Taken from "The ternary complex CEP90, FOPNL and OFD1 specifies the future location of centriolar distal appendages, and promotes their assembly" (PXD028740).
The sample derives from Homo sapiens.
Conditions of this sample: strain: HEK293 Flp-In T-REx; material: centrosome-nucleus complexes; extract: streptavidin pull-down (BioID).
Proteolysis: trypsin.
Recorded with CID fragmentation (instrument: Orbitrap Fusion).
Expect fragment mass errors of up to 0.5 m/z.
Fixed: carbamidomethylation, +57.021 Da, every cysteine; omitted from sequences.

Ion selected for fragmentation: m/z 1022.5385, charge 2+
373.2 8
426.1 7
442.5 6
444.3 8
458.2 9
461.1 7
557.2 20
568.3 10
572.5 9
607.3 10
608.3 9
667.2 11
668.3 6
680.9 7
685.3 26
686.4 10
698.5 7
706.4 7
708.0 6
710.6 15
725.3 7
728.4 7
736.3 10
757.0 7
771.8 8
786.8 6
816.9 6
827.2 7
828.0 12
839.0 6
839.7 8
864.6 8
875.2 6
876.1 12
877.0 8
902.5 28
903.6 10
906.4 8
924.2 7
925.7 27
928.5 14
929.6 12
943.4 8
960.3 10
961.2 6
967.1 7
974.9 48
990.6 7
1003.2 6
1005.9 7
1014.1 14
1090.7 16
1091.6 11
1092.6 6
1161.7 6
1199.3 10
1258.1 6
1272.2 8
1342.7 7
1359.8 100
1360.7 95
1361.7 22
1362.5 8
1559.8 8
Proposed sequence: IDSVAAQPTATSPVVYTRPA, confident
Molecular formula: C90H146N24O30; Calculated monoisotopic mass: 2043.0637 Da; Precursor mass error: -0.6 ppm; Share of listed intensity explained: 46%
Fragment assignments:
  444.3 y4
  458.2 a5
  557.2 b6
  572.5 y11-H2O^2+
  607.3 y5
  667.2 b7-H2O
  685.3 b7
  686.4 b7 iso1
  706.4 y6
  902.5 y8
  903.6 y8 iso1
  1090.7 y10
  1091.6 y10 iso1
  1161.7 y11
  1342.7 y13-NH3
  1359.8 y13
  1360.7 y13 iso1